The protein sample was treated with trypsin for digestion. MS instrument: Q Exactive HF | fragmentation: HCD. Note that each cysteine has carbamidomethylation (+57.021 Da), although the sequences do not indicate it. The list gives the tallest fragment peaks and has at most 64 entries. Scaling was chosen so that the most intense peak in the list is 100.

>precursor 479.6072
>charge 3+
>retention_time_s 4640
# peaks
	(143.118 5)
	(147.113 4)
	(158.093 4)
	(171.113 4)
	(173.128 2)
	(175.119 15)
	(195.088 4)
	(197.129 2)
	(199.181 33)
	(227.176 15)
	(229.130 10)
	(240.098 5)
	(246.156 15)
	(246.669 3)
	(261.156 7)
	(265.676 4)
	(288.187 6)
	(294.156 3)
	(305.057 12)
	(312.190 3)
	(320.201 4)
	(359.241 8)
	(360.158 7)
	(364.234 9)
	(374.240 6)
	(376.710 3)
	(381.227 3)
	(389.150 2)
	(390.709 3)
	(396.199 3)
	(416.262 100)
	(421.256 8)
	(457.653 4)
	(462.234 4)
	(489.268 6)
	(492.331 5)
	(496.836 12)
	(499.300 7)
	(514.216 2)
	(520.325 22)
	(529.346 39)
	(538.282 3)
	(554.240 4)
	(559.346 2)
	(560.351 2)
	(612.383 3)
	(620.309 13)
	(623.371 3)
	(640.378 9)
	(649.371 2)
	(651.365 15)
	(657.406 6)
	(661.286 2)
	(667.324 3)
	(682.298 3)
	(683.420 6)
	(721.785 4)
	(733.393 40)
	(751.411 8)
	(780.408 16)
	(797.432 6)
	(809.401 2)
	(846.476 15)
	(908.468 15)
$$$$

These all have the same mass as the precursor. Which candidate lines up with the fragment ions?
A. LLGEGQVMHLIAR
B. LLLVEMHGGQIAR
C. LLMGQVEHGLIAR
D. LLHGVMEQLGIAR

Best fit: D

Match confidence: 0.99
Assignments:
y1 175.12
y2 246.16
y3 359.24
y4 416.26
y5 529.35
y6 657.41
b2 227.18
b3 364.23
b4 421.26
b5 520.33
b6 651.37
b7 780.41
b7++ 390.71
b8 908.47
y1-NH3 158.09
y2-NH3 229.13
y6-NH3 640.38
a2 199.18
a5 492.33
a6 623.37
int(LG-CO) 143.12
int(LG) 171.11
int(HG) 195.09
int(HGV) 294.16
int(VME) 360.16
int(MEQ) 389.15